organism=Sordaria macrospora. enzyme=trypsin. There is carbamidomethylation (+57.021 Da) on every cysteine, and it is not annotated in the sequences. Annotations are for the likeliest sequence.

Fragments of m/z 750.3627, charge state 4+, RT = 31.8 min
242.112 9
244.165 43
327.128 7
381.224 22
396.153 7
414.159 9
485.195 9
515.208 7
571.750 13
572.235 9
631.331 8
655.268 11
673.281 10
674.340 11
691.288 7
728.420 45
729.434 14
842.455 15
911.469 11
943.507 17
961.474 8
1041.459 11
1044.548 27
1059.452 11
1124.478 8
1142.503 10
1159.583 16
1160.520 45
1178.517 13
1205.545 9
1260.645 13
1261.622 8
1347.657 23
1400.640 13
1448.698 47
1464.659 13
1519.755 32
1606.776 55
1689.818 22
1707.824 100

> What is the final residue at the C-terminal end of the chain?
That is lysine (K).

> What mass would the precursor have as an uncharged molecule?
2997.422 Da, i.e. (m/z − 1.00728) × 4.

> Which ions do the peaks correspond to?
244.165 y2; 381.224 y3; 414.159 b5-H2O; 485.195 b6-H2O; 572.235 b7-H2O; 673.281 b8-H2O; 674.340 y12++; 691.288 b8; 728.420 y6; 842.455 y7; 943.507 y8; 961.474 y18++; 1044.548 y9; 1059.452 b12-H2O; 1159.583 y10; 1178.517 b13; 1260.645 y11; 1347.657 y12; 1448.698 y13; 1519.755 y14; 1606.776 y15; 1689.818 y16-H2O; 1707.824 y16

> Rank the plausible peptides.
SAN[Deamidated]GTASTPSTTTITSATSTDTTNPHLHPK (good, 90%)

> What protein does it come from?
tRNA-dihydrouridine(16/17) synthase [NAD(P)(+)] (SMACR_00151, A0A8S8ZJ44), residues 395 to 424.

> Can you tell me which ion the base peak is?
m/z 1707.824 corresponds to y16, i.e. the last 16 residues (TSATSTDTTNPHLHPK), charge 1+.